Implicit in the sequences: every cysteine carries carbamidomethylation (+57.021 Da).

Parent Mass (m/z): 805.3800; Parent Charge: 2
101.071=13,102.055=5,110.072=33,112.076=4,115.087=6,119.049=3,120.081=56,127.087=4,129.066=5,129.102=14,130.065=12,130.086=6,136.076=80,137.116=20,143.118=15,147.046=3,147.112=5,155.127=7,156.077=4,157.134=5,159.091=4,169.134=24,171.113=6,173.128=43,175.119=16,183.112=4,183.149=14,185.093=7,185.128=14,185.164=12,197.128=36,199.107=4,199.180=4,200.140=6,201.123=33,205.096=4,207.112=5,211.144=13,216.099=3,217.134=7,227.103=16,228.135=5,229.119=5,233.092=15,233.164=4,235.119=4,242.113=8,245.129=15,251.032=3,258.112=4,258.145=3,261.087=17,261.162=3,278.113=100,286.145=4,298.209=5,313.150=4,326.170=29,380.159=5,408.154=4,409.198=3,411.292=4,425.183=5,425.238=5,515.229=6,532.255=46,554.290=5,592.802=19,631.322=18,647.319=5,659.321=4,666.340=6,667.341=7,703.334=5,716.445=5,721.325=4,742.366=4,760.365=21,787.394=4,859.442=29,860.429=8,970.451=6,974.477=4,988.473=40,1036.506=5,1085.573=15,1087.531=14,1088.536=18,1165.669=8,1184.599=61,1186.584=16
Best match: YNFPVEVEVPMER selected as M+1
Estimated confidence: 0.90
Modified residues: none; Theoretical neutral mass: 1607.7654 Da; Cleavages seen: 7 of 12
Interpreted peaks: 102.06 = Imm-E | 120.08 = Imm-F | 136.08 = Imm-Y | 169.13 = int PV-CO | 175.12 = y1 | 197.13 = int PV | 201.12 = int VE-CO | 217.13 = int FP-CO | 229.12 = int VE | 245.13 = int FP | 261.09 = b2-NH3 | 278.11 = b2 | 326.17 = int PVE | 408.15 = b3-NH3 | 425.18 = b3 | 425.24 = int PVEV | 515.23 = y4-NH3 | 532.26 = y4 | 592.80 = y10++ | 631.32 = y5 | 666.34 = y11++ | 760.37 = y6 | 988.47 = y8 | 1184.60 = y10

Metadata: Organism: Homo sapiens. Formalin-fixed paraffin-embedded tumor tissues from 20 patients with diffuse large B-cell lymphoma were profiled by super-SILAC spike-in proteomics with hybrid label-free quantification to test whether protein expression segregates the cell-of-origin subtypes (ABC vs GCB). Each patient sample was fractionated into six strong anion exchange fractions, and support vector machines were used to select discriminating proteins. The sample: material: formalin-fixed paraffin-embedded tumor tissue; clinical group: diffuse large B-cell lymphoma; mixed: patient tumor and super-SILAC cell line standard; extract: tryptic peptides, strong anion exchange fractionation. Enzyme used for proteolysis: trypsin. Fragmentation mode: HCD.